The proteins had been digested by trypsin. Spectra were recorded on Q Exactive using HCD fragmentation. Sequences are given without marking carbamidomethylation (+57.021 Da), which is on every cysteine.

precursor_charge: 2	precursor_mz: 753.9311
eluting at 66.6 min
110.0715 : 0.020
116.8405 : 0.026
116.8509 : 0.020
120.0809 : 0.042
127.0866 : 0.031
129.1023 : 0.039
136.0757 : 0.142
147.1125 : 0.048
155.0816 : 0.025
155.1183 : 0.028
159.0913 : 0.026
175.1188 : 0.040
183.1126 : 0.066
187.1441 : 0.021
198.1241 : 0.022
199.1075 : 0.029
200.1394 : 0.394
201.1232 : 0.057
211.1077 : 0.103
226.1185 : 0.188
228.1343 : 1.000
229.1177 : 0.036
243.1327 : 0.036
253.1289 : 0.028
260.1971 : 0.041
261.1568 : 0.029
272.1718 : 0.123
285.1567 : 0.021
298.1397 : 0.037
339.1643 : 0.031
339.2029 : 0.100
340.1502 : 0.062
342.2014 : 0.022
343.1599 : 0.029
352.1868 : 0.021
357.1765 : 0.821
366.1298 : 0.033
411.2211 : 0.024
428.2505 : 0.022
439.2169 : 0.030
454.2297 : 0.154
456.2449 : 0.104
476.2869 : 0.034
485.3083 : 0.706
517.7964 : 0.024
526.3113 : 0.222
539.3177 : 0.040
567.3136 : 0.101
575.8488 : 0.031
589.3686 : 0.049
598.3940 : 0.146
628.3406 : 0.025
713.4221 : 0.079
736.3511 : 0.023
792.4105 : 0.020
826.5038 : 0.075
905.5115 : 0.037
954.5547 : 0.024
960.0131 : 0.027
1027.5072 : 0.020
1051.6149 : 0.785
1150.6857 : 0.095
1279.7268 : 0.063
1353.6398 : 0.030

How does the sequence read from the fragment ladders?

With a charge of 2+, the precursor at m/z 753.9311 amounts to 1505.848 Da as a neutral molecule.

Starting from water plus a proton (19.018), the y series reads from the C-terminus:
y1 147.1125: +128.0947 = K
y2 260.1971: +113.0846 = L/I
y4 485.3083: +225.1112 = a gap (could be P + Q, in either order)
y5 598.3940: +113.0857 = L/I
y6 713.4221: +115.0281 = D
y7 826.5038: +113.0817 = L/I
y8 954.5547: +128.0509 = Q
y9 1051.6149: +97.0602 = P
y10 1150.6857: +99.0708 = V
y11 1279.7268: +129.0411 = E
Subtracting the last y ion from MH+: 227.13 = a gap (could be A + R, or L/I + N, or Q + V, in either order)

For the b series, read from the N-terminus and start from a proton (1.007):
b2 228.1343: +227.1270 = a gap (could be A + R, or L/I + N, or Q + V, in either order)
b3 357.1765: +129.0422 = E
b4 456.2449: +99.0684 = V

From these steps alone: [gap 227.1270]EVPQLDL[gap 225.1112]LK. I and L are not distinguished.

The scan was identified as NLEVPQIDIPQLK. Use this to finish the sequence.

NL accounts for the 227.1270 gap (calc. 227.127).
PQ accounts for the 225.1112 gap (calc. 225.111).
Peptide mass: 1505.845 Da (calculated).

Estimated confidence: 99%
Matched peaks: 129.1023 -> y1-H2O, 147.1125 -> y1, 198.1241 -> int. PQ-CO, 200.1394 -> a2, 201.1232 -> int. EV-CO, 211.1077 -> b2-NH3, 226.1185 -> int. PQ, 228.1343 -> b2, 229.1177 -> int. EV, 243.1327 -> int. LE, 260.1971 -> y2, 339.1643 -> b3-H2O, 339.2029 -> int. PQI, 340.1502 -> b3-NH3, 342.2014 -> int. LEV, 357.1765 -> b3, 428.2505 -> a4, 439.2169 -> b4-NH3, 454.2297 -> int. EVPQ, 456.2449 -> b4, 485.3083 -> y4, 517.7964 -> y9-NH3++, 526.3113 -> y9++, 567.3136 -> int. PQIDI, 575.8488 -> y10++, 598.3940 -> y5, 713.4221 -> y6, 826.5038 -> y7, 954.5547 -> y8, 1051.6149 -> y9, 1150.6857 -> y10, 1279.7268 -> y11